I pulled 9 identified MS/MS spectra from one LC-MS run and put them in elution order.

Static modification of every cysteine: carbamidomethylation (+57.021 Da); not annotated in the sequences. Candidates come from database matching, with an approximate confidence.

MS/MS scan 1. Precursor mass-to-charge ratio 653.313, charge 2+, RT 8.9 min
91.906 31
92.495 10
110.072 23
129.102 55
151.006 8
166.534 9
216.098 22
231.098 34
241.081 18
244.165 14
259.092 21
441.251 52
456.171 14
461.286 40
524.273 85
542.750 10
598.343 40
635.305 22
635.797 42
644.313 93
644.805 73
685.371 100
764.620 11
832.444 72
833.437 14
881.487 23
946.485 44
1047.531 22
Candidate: EETNFSHRTGK (99%)
Mods: none; Protein's organism: Homo sapiens; Order not shown by the fragments: R8-K11
Labelled peaks:
immonium H 110.072
y1-H2O 129.102
internal-TN 216.098
a2 231.098
b2-H2O 241.081
b2 259.092
b4-H2O 456.171
y4 461.286
y9++ 524.273
b9-H2O++ 542.750
y5 598.343
precursor-H2O++ 644.313
precursor-NH3++ 644.805
y6 685.371
y7 832.444
y8 946.485
y9 1047.531

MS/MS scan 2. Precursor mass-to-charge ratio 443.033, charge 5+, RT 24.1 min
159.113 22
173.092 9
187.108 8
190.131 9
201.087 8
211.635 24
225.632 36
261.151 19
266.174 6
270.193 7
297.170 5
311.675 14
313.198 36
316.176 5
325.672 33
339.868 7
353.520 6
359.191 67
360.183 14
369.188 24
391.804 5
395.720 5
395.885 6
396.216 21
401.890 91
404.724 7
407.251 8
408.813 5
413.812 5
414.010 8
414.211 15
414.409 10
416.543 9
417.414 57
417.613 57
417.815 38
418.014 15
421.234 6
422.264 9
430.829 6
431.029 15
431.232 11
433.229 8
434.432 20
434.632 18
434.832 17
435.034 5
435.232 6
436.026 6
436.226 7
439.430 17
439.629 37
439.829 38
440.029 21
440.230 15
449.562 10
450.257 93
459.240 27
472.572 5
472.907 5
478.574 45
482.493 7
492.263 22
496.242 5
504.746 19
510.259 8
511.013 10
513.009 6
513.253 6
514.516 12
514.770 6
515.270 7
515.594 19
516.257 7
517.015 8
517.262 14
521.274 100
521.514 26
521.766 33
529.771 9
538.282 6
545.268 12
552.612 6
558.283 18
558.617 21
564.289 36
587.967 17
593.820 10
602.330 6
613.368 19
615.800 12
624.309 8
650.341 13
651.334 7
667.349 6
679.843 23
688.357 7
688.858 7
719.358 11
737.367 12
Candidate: [+43.0058]-LRHAESVGDGERVSRSREK (99%)
Mods: carbamylation on the N-terminus; Protein's organism: Homo sapiens; Order not shown by the fragments: L1-R2, G10-E11, R12-K19
Labelled peaks:
internal-SV-CO 159.113
internal-AE-CO 173.092
internal-SV 187.108
internal-AE 201.087
b3++ 225.632
b4++ 261.151
b2 313.198
b5++ 325.672
y8+++ 339.868
b6-H2O++ 360.183
b6++ 369.188
y10+++ 401.890
a3 422.264
b3-NH3 433.229
precursor-H2O^5 439.430
precursor-NH3^5 439.629
precursor-NH3^5 isotope 439.829
precursor-NH3^5 2nd isotope 440.029
y11+++ 440.230
b3 450.257
y12+++ 459.240
y13+++ 492.263
b9++ 504.746
y14+++ 521.274
y15+++ 564.289
y16+++ 587.967
y10-NH3++ 593.820
y10++ 602.330
b5 650.341
y11-NH3++ 651.334
y12-NH3++ 679.843
y12++ 688.357
y12++ isotope 688.858
b6-H2O 719.358
b6 737.367

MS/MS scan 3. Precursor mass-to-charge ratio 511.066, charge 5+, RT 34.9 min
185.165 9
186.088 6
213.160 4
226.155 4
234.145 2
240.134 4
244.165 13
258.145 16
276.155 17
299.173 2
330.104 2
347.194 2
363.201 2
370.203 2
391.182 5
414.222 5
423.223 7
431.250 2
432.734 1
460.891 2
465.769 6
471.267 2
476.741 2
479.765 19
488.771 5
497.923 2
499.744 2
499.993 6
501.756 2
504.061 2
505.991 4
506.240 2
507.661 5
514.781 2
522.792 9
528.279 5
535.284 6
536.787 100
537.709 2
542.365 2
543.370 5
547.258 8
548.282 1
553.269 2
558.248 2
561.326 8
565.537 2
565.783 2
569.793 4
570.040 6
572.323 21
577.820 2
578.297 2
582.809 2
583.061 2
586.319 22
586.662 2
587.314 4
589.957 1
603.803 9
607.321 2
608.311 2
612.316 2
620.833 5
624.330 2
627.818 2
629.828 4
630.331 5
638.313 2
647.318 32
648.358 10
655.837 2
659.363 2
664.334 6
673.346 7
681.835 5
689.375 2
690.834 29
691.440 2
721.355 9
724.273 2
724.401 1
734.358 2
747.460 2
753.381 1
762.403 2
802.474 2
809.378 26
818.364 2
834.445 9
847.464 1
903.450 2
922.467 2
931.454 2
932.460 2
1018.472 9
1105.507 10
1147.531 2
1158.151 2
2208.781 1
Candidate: ERAQRFGLNVSSISRKSEDDEK (90%)
Mods: none; Protein's organism: Homo sapiens; Order not shown by the fragments: E1-G7, S14-D19, E21-K22
Labelled peaks:
y2-H2O 258.145
y2 276.155
y3 391.182
b7-H2O++ 414.222
b7++ 423.223
y12+++ 460.891
b8++ 479.765
precursor-NH3^5 507.661
b9++ 536.787
y9++ 547.258
b10++ 586.319
y10++ 603.803
b11-H2O++ 620.833
y11-H2O++ 638.313
y11++ 647.318
b12++ 673.346
y12-H2O++ 681.835
y12++ 690.834

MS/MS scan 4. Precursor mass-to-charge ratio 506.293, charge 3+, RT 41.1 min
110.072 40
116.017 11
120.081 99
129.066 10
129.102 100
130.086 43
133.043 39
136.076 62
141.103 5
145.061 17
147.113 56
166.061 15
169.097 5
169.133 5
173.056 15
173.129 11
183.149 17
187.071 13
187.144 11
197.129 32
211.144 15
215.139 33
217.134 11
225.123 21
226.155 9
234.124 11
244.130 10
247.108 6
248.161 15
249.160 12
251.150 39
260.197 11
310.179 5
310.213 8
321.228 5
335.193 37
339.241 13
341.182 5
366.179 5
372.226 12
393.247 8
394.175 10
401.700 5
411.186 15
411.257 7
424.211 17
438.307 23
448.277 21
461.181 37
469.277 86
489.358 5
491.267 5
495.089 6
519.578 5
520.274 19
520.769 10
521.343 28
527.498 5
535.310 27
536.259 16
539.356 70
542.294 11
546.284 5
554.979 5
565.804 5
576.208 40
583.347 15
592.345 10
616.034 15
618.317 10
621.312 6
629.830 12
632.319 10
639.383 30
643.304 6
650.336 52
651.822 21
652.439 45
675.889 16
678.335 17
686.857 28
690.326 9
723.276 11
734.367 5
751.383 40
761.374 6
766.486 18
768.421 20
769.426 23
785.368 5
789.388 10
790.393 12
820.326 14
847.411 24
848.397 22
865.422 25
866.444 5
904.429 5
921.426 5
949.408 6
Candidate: KPIVTINTN[+0.9840]SISTK (99%)
Mods: deamidation on N9; Protein's organism: Homo sapiens; Order not shown by the fragments: K1-P2
Labelled peaks:
y1-H2O 129.102
y1-NH3 130.086
y1 147.113
b4-NH3++ 211.144
b2 226.155
y2 248.161
internal-PIV 310.213
b3-H2O 321.228
y3 335.193
b3 339.241
internal-PIVT 411.257
y8-H2O++ 424.211
b4 438.307
y4 448.277
b5-H2O 521.343
y5 535.310
b5 539.356
y6-H2O 632.319
y6 650.336
b6 652.439
y7 751.383
b7 766.486
y8-H2O 847.411
y8-NH3 848.397
y8 865.422

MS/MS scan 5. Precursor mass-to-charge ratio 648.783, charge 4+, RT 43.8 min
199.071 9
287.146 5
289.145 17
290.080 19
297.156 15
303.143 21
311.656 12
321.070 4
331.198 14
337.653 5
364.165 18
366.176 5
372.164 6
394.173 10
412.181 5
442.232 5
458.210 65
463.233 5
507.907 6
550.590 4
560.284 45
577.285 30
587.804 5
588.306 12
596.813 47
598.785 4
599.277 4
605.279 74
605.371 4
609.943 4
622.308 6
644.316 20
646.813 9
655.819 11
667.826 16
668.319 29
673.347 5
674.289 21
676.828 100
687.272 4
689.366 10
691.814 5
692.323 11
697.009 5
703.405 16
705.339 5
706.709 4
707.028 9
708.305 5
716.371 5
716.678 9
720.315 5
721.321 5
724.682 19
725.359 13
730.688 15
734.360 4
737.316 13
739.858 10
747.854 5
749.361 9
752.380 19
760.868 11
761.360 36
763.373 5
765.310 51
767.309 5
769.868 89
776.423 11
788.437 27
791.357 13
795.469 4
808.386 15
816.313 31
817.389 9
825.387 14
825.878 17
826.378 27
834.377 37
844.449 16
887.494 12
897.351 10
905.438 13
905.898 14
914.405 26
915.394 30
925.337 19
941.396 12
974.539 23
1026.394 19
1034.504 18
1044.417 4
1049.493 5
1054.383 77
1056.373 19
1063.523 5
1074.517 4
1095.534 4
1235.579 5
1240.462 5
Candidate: [+43.0058]-SRGNFCCEWCSYQTPRRER (90%)
Mods: carbamylation on the N-terminus; Protein's organism: Homo sapiens; Order not shown by the fragments: S1-R2, G3-N4, S11-R19
Labelled peaks:
b2 287.146
internal-CE 290.080
b5++ 303.143
internal-CC 321.070
b4 458.210
a5 577.285
y9-H2O++ 587.804
y9++ 596.813
b5 605.279
y13+++ 609.943
y10-H2O++ 667.826
y10-NH3++ 668.319
y10++ 676.828
a6 737.316
y11-H2O++ 760.868
y11-NH3++ 761.360
b6 765.310
y11++ 769.868
y12-H2O++ 825.387
y12-NH3++ 825.878
y12-NH3++ isotope 826.378
a7 897.351
y13-NH3++ 905.898
y13++ 914.405
b7 925.337
a8 1026.394
b8 1054.383
b9 1240.462

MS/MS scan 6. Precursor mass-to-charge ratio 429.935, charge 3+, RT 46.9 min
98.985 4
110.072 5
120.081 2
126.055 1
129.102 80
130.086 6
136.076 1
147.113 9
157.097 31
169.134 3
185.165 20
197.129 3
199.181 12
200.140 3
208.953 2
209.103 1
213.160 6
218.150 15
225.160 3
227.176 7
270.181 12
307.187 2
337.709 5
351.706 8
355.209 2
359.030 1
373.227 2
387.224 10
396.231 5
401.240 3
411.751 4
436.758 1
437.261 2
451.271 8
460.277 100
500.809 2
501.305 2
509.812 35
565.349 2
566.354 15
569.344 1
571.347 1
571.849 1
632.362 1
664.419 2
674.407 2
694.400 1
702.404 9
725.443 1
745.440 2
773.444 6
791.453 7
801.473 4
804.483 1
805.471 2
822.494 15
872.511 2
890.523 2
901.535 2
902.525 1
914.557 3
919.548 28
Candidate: [+43.0058]-ILVPPRTIHAK (99%)
Mods: carbamylation on the N-terminus; Protein's organism: Homo sapiens; Order not shown by the fragments: T7-I8
Labelled peaks:
immonium H 110.072
a1 129.102
y1-NH3 130.086
y1 147.113
b1 157.097
internal-VP-CO 169.134
internal-LV-CO 185.165
internal-VP 197.129
y2-H2O 200.140
internal-HA 209.103
internal-LV 213.160
y2 218.150
b2 270.181
y8+++ 307.187
y3 355.209
y7++ 411.751
y4-NH3 451.271
y8++ 460.277
y9-H2O++ 500.809
y9++ 509.812
internal-PPRTI 565.349
y10++ 566.354
y5 569.344
b10++ 571.347
b10++ isotope 571.849
internal-PPRTIH 702.404
y6 725.443
y7-H2O 804.483
y7-NH3 805.471
y7 822.494
y8-H2O 901.535
y8-NH3 902.525
y8 919.548

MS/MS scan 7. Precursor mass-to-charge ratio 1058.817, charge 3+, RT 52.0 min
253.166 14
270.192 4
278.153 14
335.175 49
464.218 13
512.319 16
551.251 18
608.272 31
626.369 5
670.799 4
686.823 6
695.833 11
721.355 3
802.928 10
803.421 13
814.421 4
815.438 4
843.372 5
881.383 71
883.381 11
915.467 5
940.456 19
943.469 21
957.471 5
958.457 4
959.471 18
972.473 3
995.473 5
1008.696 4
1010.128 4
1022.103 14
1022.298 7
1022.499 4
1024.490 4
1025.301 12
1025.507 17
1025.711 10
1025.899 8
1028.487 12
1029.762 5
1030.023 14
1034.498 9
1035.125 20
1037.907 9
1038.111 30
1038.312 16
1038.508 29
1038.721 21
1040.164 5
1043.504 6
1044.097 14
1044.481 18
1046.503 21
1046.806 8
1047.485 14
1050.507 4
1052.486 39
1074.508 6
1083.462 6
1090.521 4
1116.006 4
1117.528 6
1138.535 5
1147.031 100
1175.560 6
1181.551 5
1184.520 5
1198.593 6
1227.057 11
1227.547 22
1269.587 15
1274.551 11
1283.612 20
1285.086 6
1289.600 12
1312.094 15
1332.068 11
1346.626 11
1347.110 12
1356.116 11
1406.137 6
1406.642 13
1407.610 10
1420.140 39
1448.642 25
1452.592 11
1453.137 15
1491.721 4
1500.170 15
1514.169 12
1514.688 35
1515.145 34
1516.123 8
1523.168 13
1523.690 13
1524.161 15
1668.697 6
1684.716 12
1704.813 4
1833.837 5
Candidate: IRIENGMEMTNTVSQERTSDCIGSEGMK isolated at M+1 (90%)
Mods: only the fixed ones; Protein's organism: Homo sapiens; Order not shown by the fragments: I1-R2, I3-E4, G6-M7, S14-Q15, S19-D20
Labelled peaks:
b2-NH3 253.166
b2 270.192
y2 278.153
y3 335.175
y4 464.218
b4 512.319
y5 551.251
y6 608.272
b5 626.369
y12++ 670.799
b12-H2O++ 686.823
b12++ 695.833
y7 721.355
b7 814.421
y8 881.383
y16-H2O++ 883.381
a8 915.467
b8 943.469
b17++ 995.473
precursor-H2O+++ 1052.486
b9 1074.508
y10 1083.462
y20++ 1116.006
b20-NH3++ 1138.535
b20++ 1147.031
b10 1175.560
b21++ 1227.057
y23++ 1274.551
b22++ 1283.612
b11 1289.600
b23++ 1312.094
b24-H2O++ 1346.626
b24-NH3++ 1347.110
b25++ 1420.140
b26++ 1448.642
y13-NH3 1452.592
b27++ 1514.169
y15 1684.716
b15 1704.813
b16 1833.837

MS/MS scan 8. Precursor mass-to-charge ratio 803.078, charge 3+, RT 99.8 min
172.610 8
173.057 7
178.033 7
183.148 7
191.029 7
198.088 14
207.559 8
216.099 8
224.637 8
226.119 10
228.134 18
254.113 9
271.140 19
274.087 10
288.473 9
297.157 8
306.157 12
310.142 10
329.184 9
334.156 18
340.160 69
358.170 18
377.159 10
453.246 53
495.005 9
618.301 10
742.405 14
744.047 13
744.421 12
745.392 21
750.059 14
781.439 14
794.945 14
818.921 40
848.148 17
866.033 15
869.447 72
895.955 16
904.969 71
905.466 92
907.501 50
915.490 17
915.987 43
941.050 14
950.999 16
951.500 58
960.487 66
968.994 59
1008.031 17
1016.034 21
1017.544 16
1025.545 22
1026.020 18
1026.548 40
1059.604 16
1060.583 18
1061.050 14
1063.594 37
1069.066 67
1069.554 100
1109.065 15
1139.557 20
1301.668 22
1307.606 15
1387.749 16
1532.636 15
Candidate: [+43.0058]-VQSLQATFGTFESILRSSQHK (90%)
Mods: carbamylation on the N-terminus; Protein's organism: Homo sapiens; Order not shown by the fragments: V1-Q2, G9-L15, R16-K21
Labelled peaks:
b2-NH3 254.113
b2 271.140
internal-QSL 329.184
b3-H2O 340.160
b3 358.170
b4-H2O 453.246
y6 742.405
y13++ 745.392
y14++ 818.921
y15++ 869.447
y16-H2O++ 895.955
y16++ 904.969
y16++ isotope 905.466
y17-NH3++ 960.487
y17++ 968.994
y18++ 1025.545
y19++ 1069.066

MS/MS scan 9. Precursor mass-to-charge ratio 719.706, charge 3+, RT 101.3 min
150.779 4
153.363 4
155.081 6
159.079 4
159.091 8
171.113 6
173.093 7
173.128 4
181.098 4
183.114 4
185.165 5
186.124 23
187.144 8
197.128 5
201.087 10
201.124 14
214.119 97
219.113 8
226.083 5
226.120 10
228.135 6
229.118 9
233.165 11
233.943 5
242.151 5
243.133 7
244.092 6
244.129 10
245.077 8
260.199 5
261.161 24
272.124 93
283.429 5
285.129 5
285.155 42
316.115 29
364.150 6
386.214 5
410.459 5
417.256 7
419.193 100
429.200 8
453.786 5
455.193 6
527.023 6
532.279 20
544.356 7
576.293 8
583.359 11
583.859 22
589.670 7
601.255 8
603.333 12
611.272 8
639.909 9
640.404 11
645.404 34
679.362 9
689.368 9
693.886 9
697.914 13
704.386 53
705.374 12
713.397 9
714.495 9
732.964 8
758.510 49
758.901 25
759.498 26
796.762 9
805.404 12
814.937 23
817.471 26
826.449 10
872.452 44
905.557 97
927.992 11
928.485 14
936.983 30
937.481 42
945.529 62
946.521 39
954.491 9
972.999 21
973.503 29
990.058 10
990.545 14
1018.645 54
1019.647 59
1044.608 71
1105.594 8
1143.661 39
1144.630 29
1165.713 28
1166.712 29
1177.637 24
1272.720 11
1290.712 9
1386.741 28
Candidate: [+43.0058]-GLAEDIENEVVQITWNRK (99%)
Mods: carbamylation on the N-terminus; Protein's organism: Homo sapiens; Order not shown by the fragments: G1-L2, I6-E7, N16-K18
Labelled peaks:
immonium W 159.091
a2 186.124
b2 214.119
b3 285.155
internal-AED 316.115
y3 417.256
internal-LAED 429.200
y4 603.333
y11++ 693.886
y5 704.386
y13++ 814.937
y6 817.471
y14++ 872.452
y7-NH3 928.485
y15++ 936.983
y15++ isotope 937.481
y7 945.529
y8 1044.608
y9 1143.661
y10 1272.720
y11 1386.741

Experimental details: The sample was sourced from Homo sapiens. Conditions of this sample: strain: U2OS; treatment: hydroxyurea; time: 24 h; extract: His10-SUMO-2 conjugate purification (denaturing). Digested with trypsin. Ions fragmented via HCD.